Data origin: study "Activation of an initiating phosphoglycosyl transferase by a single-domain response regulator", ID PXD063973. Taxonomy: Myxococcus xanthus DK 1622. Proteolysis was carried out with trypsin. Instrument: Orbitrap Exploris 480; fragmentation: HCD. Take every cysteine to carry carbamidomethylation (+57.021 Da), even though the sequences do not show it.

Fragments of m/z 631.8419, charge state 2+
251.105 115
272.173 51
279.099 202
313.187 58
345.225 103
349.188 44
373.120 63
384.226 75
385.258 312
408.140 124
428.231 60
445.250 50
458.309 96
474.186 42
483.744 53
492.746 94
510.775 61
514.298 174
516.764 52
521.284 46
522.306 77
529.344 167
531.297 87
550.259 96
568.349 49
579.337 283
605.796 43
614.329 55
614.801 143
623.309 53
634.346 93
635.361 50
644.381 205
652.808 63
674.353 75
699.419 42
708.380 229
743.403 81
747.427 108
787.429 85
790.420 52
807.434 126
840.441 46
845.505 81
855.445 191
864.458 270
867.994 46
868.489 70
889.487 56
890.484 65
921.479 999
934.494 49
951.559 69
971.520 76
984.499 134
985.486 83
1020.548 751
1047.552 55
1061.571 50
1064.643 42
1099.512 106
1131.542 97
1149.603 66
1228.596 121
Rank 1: LEVGGYDALLGR
Est. probability: 99%
Close rivals: none
Mods: none
Monoisotopic mass: 1261.6667 Da
Intensity explained: 37%
Backbone bonds with an ion: 9 of 11
Protein: PIG-L family deacetylase (MXAN_6192, Q1CZ50)
Species: Myxococcus xanthus
Order not shown by the fragments: L10-R12
Fragment annotation: y3 345.23 | y4 458.31 | y10++ 510.78 | y5 529.34 | y6 644.38 | y7 807.43 | y8 864.46 | y9 921.48 | y10 1020.55 | y11 1149.60